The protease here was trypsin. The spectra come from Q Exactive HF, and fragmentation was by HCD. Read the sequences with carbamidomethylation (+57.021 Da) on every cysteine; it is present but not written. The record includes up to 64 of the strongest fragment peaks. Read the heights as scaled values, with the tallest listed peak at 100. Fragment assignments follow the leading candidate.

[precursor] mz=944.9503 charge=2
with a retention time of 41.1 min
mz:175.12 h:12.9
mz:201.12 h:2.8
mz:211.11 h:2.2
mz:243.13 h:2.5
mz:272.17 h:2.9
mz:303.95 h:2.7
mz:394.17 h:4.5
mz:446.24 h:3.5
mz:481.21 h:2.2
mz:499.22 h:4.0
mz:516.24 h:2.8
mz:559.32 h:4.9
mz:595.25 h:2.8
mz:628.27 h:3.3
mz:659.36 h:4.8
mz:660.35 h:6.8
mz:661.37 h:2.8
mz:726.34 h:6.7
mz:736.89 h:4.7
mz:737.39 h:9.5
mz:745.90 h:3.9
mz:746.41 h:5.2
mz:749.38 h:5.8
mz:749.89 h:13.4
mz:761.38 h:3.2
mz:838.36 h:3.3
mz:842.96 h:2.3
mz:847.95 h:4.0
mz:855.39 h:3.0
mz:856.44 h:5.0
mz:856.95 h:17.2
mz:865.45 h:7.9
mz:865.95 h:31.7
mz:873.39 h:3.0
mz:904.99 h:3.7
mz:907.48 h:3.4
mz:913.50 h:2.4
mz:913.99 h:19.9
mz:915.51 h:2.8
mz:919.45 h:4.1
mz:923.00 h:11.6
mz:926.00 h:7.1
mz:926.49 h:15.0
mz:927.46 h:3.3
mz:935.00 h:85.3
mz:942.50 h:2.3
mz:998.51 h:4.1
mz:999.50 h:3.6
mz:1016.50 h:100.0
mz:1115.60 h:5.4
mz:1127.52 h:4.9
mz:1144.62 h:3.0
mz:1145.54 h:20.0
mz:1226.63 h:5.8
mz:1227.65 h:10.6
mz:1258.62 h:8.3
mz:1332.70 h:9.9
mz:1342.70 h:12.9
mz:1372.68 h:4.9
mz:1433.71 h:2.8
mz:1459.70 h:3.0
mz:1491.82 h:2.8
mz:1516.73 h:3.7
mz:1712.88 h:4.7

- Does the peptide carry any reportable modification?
  Nope.

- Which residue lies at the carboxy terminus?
  Arginine, R.

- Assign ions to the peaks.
  175.12 [y(1) +R], 272.17 [y(2) +P], 446.24 [y(4) +SS], 559.32 [y(5) +L], 761.38 [y(7) +SD], 919.45 [y(9) +GT], 1016.50 [y(10) +P], 1145.54 [y(11) +E], 1258.62 [y(12) +L], 1372.68 [y(13) +N], 1459.70 [y(14) +S], 1516.73 [y(15) +G], 873.39 [b(9)], 211.11 [b(2)-H2O], 499.22 [b(6)-H2O], 726.34 [b(8)-H2O], 855.39 [b(9)-H2O], 201.12 [a(2)]

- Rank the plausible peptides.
  EVGSGSNLEPGTSDLSSPR, probability 99%

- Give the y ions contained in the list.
  y1, y2, y4, y5, y7, y9, y10, y11, y12, y13, y14 and y15.

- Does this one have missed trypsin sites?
  No.

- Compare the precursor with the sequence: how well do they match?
  The mass error is +2.7 ppm, as the calculated m/z is 944.9478.